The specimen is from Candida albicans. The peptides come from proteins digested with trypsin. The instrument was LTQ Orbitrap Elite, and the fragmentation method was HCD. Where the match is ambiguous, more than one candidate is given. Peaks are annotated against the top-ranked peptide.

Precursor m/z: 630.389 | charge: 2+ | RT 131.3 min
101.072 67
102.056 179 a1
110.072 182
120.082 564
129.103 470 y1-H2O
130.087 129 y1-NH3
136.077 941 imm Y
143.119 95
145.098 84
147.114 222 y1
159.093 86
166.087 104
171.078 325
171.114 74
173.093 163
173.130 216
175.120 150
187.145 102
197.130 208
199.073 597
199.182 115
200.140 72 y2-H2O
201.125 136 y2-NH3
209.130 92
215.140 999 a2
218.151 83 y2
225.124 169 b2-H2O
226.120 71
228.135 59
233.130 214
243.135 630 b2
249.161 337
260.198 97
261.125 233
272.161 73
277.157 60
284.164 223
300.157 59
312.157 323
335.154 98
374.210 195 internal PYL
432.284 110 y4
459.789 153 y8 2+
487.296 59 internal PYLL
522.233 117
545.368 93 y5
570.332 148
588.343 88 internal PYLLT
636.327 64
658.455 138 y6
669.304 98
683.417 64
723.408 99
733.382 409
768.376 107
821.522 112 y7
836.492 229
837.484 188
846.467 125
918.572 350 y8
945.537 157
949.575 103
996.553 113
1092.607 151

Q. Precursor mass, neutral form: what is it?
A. Using (m/z − 1.00728) × 2, the mass is 1258.763 Da.

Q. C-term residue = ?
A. K, lysine.

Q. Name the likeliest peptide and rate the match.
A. ELVPYLLTIAK
How sure: very strong, 99%
Could also be: none